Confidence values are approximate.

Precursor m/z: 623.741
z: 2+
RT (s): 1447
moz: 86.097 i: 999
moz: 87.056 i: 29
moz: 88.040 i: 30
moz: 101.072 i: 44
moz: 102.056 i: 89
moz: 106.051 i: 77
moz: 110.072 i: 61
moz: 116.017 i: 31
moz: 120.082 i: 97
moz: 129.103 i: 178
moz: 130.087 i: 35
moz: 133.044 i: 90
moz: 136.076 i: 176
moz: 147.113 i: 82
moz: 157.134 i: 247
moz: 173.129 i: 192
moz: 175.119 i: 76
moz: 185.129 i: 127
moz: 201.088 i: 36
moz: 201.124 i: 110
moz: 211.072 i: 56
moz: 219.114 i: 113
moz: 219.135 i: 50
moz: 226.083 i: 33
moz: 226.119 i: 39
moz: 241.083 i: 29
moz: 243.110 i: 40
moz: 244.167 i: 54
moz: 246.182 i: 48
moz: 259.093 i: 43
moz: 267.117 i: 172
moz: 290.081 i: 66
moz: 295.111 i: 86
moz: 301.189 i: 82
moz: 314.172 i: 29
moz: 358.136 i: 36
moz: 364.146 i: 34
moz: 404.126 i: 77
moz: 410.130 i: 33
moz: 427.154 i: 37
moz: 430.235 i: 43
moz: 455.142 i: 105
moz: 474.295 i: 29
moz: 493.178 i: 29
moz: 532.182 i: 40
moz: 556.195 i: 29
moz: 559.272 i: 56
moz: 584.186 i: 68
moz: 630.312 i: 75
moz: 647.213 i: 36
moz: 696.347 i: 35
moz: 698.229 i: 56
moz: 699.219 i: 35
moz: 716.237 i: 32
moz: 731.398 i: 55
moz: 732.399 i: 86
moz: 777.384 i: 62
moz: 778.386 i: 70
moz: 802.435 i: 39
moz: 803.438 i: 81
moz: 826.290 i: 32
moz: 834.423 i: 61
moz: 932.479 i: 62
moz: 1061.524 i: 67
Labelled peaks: 86.097 = imm L/I; 136.076 = imm Y; 267.117 = a2; 201.124 = y2-H2O; 455.142 = b3; 133.044 = imm C(cam); 102.056 = imm E; 295.111 = b2; 106.051 = y1; 404.126 = int. C[+57.0215]EN; 584.186 = b4; 698.229 = b5; 219.135 = y2; 101.072 = imm Q; 532.182 = int. C[+57.0215]ENQ; 427.154 = a3; 358.136 = int. NQD; 826.290 = b6; 88.040 = y1-H2O; 87.056 = imm N; 556.195 = a4
What it could be:
#1 YMC[+57.0215]ENQDSIS (confidence 90%)
Chemical formula: C49H75N13O21S2; Share of listed intensity explained: 46%; Bond coverage: 7 of 9; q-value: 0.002; Neutral mass: 1245.467 Da; Cleavage: one end was not made by the enzyme

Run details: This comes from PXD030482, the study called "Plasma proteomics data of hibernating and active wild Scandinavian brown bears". In terms of species, the sample is from Ursus arctos arctos. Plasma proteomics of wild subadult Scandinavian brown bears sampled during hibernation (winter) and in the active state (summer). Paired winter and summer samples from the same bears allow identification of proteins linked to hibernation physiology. Sample conditions: material: blood plasma (EDTA); extract: 50K MWCO filter permeate. The proteins had been digested by trypsin. The spectra come from Q Exactive HF, and fragmentation was by HCD.